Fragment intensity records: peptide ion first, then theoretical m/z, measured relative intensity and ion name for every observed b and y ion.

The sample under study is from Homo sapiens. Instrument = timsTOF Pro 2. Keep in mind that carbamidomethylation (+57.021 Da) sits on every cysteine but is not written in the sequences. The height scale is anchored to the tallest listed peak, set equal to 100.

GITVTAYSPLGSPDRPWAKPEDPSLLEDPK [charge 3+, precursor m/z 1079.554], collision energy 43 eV
(359.193,59) [y3+]  (620.309,89) [y11++]  (706.377,76) [b7+]  (793.409,58) [b8+]  (898.488,62) [y8+]
(999.526,52) [b19++]  (1003.546,68) [b10+]  (1117.558,66) [y20++]  (1170.087,70) [b22++]  (1222.626,100) [y22++]
(1239.610,51) [y11+]  (1266.142,78) [y23++]  (1347.674,46) [y24++]  (1375.213,92) [b26++]  (1433.717,37) [y26++]
(1497.248,68) [b28++]  (1533.775,85) [y28++]

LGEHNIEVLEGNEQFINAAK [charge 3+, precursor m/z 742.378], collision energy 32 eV
(437.214,45) [b4+]  (446.730,100) [b8++]  (516.314,81) [y5+]  (551.257,78) [b5+]  (610.799,75) [y11++]
(664.341,43) [b6+]  (791.441,100) [y7+]  (793.384,74) [b7+]  (892.452,8) [b8+]  (1034.526,34) [y9+]
(1091.548,29) [y10+]  (1220.591,50) [y11+]

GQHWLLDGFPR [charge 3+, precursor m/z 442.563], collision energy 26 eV
(272.172,23) [y2+]  (296.148,14) [y5++]  (323.146,28) [b3+]  (409.232,37) [y7++]  (419.240,14) [y3+]
(476.262,43) [y4+]  (509.226,51) [b4+]  (591.289,95) [y5+]  (622.310,100) [b5+]  (704.373,40) [y6+]
(735.394,20) [b6+]  (817.457,25) [y7+]  (850.421,18) [b7+]  (907.442,16) [b8+]